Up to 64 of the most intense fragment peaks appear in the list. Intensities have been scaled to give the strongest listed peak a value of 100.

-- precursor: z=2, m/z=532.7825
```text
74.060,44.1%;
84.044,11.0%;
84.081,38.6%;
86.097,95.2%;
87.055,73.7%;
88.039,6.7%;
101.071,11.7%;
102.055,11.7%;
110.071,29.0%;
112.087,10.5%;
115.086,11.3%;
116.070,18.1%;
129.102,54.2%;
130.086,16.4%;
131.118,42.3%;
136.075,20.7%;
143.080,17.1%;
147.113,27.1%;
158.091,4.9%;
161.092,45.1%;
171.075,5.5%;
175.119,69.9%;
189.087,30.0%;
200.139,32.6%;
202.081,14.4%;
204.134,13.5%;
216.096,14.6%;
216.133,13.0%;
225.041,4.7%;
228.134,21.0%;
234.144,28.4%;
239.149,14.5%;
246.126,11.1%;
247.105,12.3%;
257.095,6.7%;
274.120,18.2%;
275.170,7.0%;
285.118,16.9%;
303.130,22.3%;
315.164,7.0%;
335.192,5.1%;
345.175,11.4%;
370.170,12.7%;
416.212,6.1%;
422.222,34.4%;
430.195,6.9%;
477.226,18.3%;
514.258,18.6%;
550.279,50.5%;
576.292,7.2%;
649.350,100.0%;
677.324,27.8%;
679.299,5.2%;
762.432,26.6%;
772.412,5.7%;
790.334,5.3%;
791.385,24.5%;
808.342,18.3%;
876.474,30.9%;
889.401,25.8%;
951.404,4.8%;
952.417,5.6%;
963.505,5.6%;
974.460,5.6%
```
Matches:
1. TSNIVQSTSK	0.99
Mods: none
Calculated mass: 1063.5510 Da
Intensity explained: 62%
Organism: Mytilus edulis
Precursor neutral mass: 1063.550 Da
Stretches of unproven order: none
Fragment ions:
```text
74.060,44.1% a1;
84.044,11.0% imm Q-NH3;
84.081,38.6% imm K-NH3;
86.097,95.2% imm L/I;
87.055,73.7% imm N;
88.039,6.7% none;
101.071,11.7% imm Q;
102.055,11.7% none;
110.071,29.0% none;
112.087,10.5% none;
115.086,11.3% none;
116.070,18.1% none;
129.102,54.2% y1-H2O;
130.086,16.4% y1-NH3;
131.118,42.3% none;
136.075,20.7% none;
143.080,17.1% none;
147.113,27.1% y1;
158.091,4.9% none;
161.092,45.1% a2;
171.075,5.5% b2-H2O;
175.119,69.9% none;
189.087,30.0% b2;
200.139,32.6% internal NI-CO;
202.081,14.4% internal SN;
204.134,13.5% none;
216.096,14.6% internal QS;
216.133,13.0% y2-H2O;
225.041,4.7% none;
228.134,21.0% internal NI;
234.144,28.4% y2;
239.149,14.5% none;
246.126,11.1% none;
247.105,12.3% none;
257.095,6.7% none;
274.120,18.2% none;
275.170,7.0% none;
285.118,16.9% b3-H2O;
303.130,22.3% b3;
315.164,7.0% internal SNI;
335.192,5.1% y3;
345.175,11.4% none;
370.170,12.7% none;
416.212,6.1% b4;
422.222,34.4% y4;
430.195,6.9% none;
477.226,18.3% none;
514.258,18.6% none;
550.279,50.5% y5;
576.292,7.2% none;
649.350,100.0% y6;
677.324,27.8% none;
679.299,5.2% none;
762.432,26.6% y7;
772.412,5.7% none;
790.334,5.3% none;
791.385,24.5% none;
808.342,18.3% none;
876.474,30.9% y8;
889.401,25.8% none;
951.404,4.8% none;
952.417,5.6% none;
963.505,5.6% y9;
974.460,5.6% none
```

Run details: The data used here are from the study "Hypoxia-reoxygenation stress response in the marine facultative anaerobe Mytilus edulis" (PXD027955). The sample under study is from Mytilus edulis. Proteins were subjected to digestion with trypsin. Which instrument? Q Exactive.